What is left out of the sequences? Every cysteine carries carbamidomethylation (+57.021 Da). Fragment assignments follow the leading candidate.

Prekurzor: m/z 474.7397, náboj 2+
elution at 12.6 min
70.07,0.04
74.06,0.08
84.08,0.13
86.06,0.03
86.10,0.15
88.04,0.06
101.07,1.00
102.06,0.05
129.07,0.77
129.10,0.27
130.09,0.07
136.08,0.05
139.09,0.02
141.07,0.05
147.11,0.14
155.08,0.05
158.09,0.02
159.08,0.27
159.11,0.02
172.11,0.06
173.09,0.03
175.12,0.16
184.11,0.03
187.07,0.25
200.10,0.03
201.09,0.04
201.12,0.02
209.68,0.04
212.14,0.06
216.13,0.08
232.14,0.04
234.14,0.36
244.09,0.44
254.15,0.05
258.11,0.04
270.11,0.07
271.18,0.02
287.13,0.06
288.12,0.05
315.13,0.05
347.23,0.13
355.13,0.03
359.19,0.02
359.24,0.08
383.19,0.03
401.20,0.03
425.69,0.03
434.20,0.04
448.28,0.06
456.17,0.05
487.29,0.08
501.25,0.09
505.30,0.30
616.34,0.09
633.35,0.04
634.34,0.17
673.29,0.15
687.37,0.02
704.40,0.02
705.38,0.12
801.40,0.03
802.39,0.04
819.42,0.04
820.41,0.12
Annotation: 147.11 = y1; 234.14 = y2; 347.23 = y3; 448.28 = y4; 505.30 = y5; 634.34 = y6; 705.38 = y7; 820.41 = y8; 129.07 = b2; 244.09 = b3; 315.13 = b4; 129.10 = y1-H2O; 130.09 = y1-NH3; 216.13 = y2-H2O; 487.29 = y5-H2O; 687.37 = y7-H2O; 802.39 = y8-H2O; 101.07 = a2; 287.13 = a4; 141.07 = int(GT-H2O); 159.08 = int(GT); 173.09 = int(AQ[+0.9840]-CO); 187.07 = int(AD); 201.09 = int(AQ[+0.9840]); 201.12 = int(LS); 258.11 = int(ADA); 270.11 = int(Q[+0.9840]GT-H2O); 288.12 = int(Q[+0.9840]GT); 359.19 = int(GTLS); 74.06 = imm. T; 84.08 = imm. K-NH3; 86.10 = imm. L/I; 88.04 = imm. D
Call: GADAQ[+0.9840]GTLSK (confidence 98%)
Formula: C38H65N11O17 | Calculated mass: 947.4560 Da | Error: +9.3 ppm | Matched intensity: 79% | Backbone bonds with an ion: 8 of 9 | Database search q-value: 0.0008 | Precursor neutral mass: 947.465 Da

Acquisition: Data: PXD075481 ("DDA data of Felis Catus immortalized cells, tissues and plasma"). Source species: Felis catus. Recorded for this sample: material: brain tissue; health: healthy. Digestion enzyme: trypsin. Run on Q Exactive HF, fragmented with HCD.